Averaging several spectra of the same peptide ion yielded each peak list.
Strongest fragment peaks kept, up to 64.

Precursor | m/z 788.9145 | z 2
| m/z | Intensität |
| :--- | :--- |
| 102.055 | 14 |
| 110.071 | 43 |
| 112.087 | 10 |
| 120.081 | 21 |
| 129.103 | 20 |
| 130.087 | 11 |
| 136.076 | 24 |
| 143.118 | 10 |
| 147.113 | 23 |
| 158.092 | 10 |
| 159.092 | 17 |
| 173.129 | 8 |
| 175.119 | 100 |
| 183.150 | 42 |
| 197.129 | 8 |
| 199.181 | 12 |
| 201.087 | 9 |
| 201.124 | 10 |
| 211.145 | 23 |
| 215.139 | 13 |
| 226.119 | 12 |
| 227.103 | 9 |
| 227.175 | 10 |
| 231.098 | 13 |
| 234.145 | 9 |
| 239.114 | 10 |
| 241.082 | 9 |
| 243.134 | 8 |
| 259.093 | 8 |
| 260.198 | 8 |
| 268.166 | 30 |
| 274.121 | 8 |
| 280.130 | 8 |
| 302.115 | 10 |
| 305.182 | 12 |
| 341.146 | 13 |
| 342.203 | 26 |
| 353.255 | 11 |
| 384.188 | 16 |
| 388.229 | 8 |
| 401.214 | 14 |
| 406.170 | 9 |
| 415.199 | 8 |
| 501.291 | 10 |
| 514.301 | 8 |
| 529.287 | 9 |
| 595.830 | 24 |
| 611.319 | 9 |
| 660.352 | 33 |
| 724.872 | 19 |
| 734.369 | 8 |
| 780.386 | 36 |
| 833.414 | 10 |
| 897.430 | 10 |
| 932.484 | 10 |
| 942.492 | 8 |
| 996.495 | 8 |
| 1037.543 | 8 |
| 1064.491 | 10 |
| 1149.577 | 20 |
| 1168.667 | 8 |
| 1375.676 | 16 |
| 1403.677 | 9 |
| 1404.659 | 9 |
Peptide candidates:
1) EAPLGIVYGSDAVASK (0.90)
PTMs: none | Elemental formula: C70H113N17O24 | Monoisotopic mass: 1575.8144 Da | Matched intensity: 18% | Source protein: Molybdate-binding protein ModA (modA, P37329) | Position in protein: 187-202 | Order not shown by the fragments: E1-A2, P3-I6, G9-V13
Explained peaks: immonium Y at 136.08; y(1)+ at 147.11; y(12)-NH3+ at 1149.58; y(1)-H2O+ at 129.10; a(1)+ at 102.06; y(3)+ at 305.18; y(1)-NH3+ at 130.09; y(9)+ at 897.43; b(2)+ at 201.09; y(2)+ at 234.15; y(8)+ at 734.37; y(10)+ at 996.50; b(3)-H2O+ at 280.13

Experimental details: The sample derives from Escherichia coli. Note that fragmentation was by HCD.